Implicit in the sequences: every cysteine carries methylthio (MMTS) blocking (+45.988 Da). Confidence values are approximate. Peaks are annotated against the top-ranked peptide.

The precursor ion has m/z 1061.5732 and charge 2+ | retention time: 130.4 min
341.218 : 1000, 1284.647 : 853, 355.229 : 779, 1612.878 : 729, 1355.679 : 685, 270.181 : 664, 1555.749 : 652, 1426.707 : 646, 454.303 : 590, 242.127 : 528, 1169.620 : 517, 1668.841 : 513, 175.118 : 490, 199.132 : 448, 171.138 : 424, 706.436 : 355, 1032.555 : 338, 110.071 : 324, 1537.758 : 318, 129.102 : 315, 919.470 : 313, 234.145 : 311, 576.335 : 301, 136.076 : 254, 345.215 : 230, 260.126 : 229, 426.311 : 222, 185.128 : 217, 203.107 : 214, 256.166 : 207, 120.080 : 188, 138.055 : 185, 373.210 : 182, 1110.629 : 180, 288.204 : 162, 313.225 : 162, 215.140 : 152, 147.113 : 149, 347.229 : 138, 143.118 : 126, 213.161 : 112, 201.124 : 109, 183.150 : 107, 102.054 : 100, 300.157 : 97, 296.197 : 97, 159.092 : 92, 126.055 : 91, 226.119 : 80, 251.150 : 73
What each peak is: {"y1 +K": 147.113, "y2 +S": 234.145, "y3 +L": 347.229, "y6 +AGT": 576.335, "y9 +DDI": 919.470, "y10 +I": 1032.555, "y11 +H": 1169.620, "y12 +N[Deamidated]": 1284.647, "y13 +A": 1355.679, "y14 +A": 1426.707, "y15 +E": 1555.749, "y16 +I": 1668.841, "b3 +VVA": 270.181, "b4 +A": 341.218, "b5 +L": 454.303, "y1-H2O": 129.102, "y15-H2O": 1537.758, "a4": 313.225, "AL internal": 185.128, "LS internal": 201.124, "TL internal": 215.140, "HI internal": 251.150, "AAL internal": 256.166, "DIA internal": 300.157, "E immonium": 102.054, "H immonium": 110.071}
Peptide matches: {"VVAALIEAAN[Deamidated]HIDDIAGTLSK": "99%"}
Mods: deamidation on N10
Elemental formula: C93H156N24O32
Calculated mass: 2121.1317 Da
Precursor mass error: +0.0 ppm
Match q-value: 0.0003
Observed mass: 2121.132 Da
Stretches of unproven order: V1-A3, D13-I15, A16-T18

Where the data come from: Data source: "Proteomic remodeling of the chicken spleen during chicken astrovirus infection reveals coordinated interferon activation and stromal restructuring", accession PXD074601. This sample is of Gallus gallus origin. The sample: strain: specific-pathogen-free White Leghorn; material: spleen; time: 4 days post-infection. Proteins were digested with trypsin. Tandem mass spectra were obtained on Q Exactive.